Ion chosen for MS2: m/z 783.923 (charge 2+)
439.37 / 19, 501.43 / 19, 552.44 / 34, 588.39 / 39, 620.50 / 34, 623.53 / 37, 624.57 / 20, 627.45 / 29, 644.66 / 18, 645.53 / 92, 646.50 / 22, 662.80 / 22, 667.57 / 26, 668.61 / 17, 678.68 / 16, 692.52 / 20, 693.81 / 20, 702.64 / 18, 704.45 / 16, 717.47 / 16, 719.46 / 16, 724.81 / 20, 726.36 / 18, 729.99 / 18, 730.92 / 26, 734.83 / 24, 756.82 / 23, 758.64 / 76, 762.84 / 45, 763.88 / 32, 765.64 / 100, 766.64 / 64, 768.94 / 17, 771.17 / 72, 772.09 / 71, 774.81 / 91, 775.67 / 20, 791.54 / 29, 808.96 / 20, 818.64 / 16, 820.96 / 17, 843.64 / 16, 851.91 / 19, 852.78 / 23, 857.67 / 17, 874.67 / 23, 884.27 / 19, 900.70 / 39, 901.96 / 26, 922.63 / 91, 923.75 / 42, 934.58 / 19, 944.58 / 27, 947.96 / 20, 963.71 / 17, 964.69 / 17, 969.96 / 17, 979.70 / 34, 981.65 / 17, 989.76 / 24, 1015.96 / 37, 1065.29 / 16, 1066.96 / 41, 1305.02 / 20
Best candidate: [Gln->pyro-Glu]-QLDVLASVLGSPDAAK
Certainty: 0.99
Competing matches: none
PTMs: cyclisation to pyroglutamate on the N-terminus
Molecular formula: C69H115N17O24
Monoisotopic mass: 1565.8301 Da
Explained intensity: 40%
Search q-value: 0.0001
From protein: Inhibitor I9 domain-containing protein (SELMODRAFT_229512, D8T2H6)
Order taken from the database: Q1-V4, P12-K16
Ions assigned:
439.37 / 19 [b4], 501.43 / 19 [y5], 552.44 / 34 [b5], 588.39 / 39 [y6], 620.50 / 34 [?], 623.53 / 37 [b6], 624.57 / 20 [?], 627.45 / 29 [y7-H2O], 644.66 / 18 [?], 645.53 / 92 [y7], 646.50 / 22 [y7 isotope], 662.80 / 22 [?], 667.57 / 26 [?], 668.61 / 17 [?], 678.68 / 16 [?], 692.52 / 20 [b7-H2O], 693.81 / 20 [?], 702.64 / 18 [?], 704.45 / 16 [?], 717.47 / 16 [?], 719.46 / 16 [?], 724.81 / 20 [?], 726.36 / 18 [?], 729.99 / 18 [?], 730.92 / 26 [?], 734.83 / 24 [?], 756.82 / 23 [?], 758.64 / 76 [y8], 762.84 / 45 [?], 763.88 / 32 [?], 765.64 / 100 [?], 766.64 / 64 [?], 768.94 / 17 [?], 771.17 / 72 [?], 772.09 / 71 [?], 774.81 / 91 [precursor-H2O++], 775.67 / 20 [?], 791.54 / 29 [b8-H2O], 808.96 / 20 [?], 818.64 / 16 [?], 820.96 / 17 [?], 843.64 / 16 [?], 851.91 / 19 [?], 852.78 / 23 [?], 857.67 / 17 [y9], 874.67 / 23 [?], 884.27 / 19 [?], 900.70 / 39 [?], 901.96 / 26 [?], 922.63 / 91 [b9], 923.75 / 42 [b9 isotope], 934.58 / 19 [?], 944.58 / 27 [y10], 947.96 / 20 [?], 963.71 / 17 [?], 964.69 / 17 [?], 969.96 / 17 [?], 979.70 / 34 [b10], 981.65 / 17 [?], 989.76 / 24 [?], 1015.96 / 37 [y11], 1065.29 / 16 [?], 1066.96 / 41 [b11], 1305.02 / 20 [?]

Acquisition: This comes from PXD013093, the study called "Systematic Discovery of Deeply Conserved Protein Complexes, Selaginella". Species sampled: Selaginella moellendorffii. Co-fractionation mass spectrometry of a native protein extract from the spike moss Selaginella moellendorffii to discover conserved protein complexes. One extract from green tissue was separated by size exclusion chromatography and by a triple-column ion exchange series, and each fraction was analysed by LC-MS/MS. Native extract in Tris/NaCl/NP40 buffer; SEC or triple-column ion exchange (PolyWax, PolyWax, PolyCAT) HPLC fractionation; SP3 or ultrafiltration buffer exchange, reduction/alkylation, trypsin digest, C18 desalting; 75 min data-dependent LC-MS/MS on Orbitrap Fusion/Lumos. Conditions of this sample: run type: fraction series; material: green tissue; extract: native protein extract, size exclusion chromatography; fraction: SEC fraction 20. The peptides result from digestion with trypsin. Instrument = Orbitrap Fusion Lumos. Fragment tolerance: 0.5 m/z.